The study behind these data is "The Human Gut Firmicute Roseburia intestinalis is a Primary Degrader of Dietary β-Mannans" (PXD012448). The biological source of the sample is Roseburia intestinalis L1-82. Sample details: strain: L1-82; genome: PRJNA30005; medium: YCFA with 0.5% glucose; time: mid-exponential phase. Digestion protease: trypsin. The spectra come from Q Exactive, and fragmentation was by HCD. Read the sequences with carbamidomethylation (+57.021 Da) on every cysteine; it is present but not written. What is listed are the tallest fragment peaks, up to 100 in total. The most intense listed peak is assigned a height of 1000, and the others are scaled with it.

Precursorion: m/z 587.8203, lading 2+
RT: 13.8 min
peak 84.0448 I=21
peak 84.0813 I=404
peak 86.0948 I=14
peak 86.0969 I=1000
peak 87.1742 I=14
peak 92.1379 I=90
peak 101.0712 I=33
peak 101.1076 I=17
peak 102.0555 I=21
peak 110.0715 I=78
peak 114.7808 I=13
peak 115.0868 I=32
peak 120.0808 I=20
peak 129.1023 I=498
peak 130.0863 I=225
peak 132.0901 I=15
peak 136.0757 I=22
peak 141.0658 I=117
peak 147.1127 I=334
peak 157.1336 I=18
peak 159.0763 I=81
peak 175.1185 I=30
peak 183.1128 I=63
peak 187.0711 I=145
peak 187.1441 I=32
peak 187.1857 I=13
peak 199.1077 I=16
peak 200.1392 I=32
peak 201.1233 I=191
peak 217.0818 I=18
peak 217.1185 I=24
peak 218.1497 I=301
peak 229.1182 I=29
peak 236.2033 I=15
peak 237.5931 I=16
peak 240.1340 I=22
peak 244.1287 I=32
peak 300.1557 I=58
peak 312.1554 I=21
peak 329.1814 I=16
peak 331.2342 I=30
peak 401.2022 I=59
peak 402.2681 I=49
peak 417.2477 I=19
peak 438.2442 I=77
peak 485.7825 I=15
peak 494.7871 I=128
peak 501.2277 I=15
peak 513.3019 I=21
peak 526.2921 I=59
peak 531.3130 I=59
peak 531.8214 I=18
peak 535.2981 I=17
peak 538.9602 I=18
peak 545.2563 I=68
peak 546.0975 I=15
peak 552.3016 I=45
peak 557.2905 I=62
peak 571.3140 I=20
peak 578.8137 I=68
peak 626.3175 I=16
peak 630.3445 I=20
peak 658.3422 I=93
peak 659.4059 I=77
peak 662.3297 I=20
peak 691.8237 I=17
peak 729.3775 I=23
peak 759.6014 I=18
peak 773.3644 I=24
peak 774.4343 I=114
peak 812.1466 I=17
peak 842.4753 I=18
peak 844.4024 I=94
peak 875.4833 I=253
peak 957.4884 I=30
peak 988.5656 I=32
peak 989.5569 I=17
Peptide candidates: {"ADITDKEAIAK": "near certain, 99%"}
Calculated monoisotopic mass: 1173.6241 Da
Precursor error: +1.6 ppm
Bonds covered: 10 of 10
Neutral mass: 1173.626 Da
Fragment annotation: imm(L/I) = 86.0969; y1-H2O = 129.1023; imm(K-NH3) = 84.0813; y1 = 147.1127; y2 = 218.1497; y8 = 875.4833; y1-NH3 = 130.0863; y2-NH3 = 201.1233; b2 = 187.0711; y9(2+) = 494.7871; y7 = 774.4343; b8 = 844.4024; a2 = 159.0763; y6 = 659.4059; y8(2+) = 438.2442; p-H2O(2+) = 578.8137; b4 = 401.2022; y5 = 531.3130; b3 = 300.1557; y4 = 402.2681; y10(2+) = 552.3016; y9 = 988.5656; y2-H2O = 200.1392; int(DK) = 244.1287; b9 = 957.4884; y3 = 331.2342; int(DI) = 229.1182; b7 = 773.3644; imm(E-H2O) = 84.0448; imm(E) = 102.0555; y5-H2O = 513.3019; int(TD) = 217.0818; imm(K) = 101.1076; int(KEA) = 329.1814; b6-H2O = 626.3175; y9-H2O(2+) = 485.7825